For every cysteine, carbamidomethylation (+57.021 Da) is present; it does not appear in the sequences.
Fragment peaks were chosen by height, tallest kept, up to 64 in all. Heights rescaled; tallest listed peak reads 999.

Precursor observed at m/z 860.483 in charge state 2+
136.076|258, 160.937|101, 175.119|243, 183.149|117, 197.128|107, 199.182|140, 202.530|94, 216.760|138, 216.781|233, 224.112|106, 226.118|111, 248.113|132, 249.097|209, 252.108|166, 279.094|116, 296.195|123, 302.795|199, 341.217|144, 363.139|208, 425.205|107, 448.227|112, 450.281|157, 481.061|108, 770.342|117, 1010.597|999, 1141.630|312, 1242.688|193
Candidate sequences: {"ILNHTMPVVAGLLGER": "fairly high, 90%"}
Mods: none
Elemental formula: C76H130N22O21S
Calculated mass: 1718.9502 Da
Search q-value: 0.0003
Organism: Proteus mirabilis
Peak identities:
175.12	y1
197.13	int. PV
199.18	a2
224.11	int. NH-CO
252.11	int. NH
296.20	int. PVV
341.22	b3
1010.60	y10
1141.63	y11
1242.69	y12

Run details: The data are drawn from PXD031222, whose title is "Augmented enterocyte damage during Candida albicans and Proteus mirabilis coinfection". The study's record names Candida albicans and Proteus mirabilis HI4320. Conditions of this sample: strain: HI4320; medium: KBM cell culture medium; treatment: none (unconditioned medium); time: 5 h. The proteins underwent trypsin digestion. These spectra were measured on Q Exactive HF.